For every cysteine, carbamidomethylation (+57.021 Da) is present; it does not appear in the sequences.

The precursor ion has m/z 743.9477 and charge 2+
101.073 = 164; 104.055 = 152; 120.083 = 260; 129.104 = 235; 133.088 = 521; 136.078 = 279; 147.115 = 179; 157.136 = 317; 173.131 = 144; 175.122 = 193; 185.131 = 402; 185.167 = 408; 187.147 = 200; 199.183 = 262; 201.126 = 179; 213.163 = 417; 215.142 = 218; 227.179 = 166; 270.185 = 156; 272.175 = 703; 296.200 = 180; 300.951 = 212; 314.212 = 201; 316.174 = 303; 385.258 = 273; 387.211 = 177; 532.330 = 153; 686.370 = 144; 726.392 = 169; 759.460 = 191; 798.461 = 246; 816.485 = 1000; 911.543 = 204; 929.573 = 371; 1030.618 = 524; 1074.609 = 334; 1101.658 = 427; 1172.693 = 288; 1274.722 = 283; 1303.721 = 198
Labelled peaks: 175.122 is y1; 798.461 is y6; 911.543 is y7; 1074.609 is y8; 1274.722 is y10; 213.163 is b2; 314.212 is b3; 296.200 is b3-H2O; 185.167 is a2; 136.078 is imm(Y)
Possible sequences:
1. IVTVYLYYLALR (99%)
Mods: none
Molecular formula: C74H115N15O17
Theoretical neutral mass: 1485.8595 Da
Matched intensity: 24%
Cleavages seen: 6 of 11
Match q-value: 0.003
Species: Carnobacterium maltaromaticum
Neutral mass: 1485.881 Da
Order taken from the database: I1-V2, Y7-L11

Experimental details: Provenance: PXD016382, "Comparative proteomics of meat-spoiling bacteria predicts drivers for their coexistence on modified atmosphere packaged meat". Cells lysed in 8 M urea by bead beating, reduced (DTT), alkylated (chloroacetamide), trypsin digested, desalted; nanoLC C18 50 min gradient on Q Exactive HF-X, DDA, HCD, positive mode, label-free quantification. Experimental condition: material: bacterial cells; medium: meat simulation medium; time: exponential growth phase. Digestion enzyme: trypsin. The measurements used Q Exactive HF-X as the mass spectrometer and HCD for fragmentation.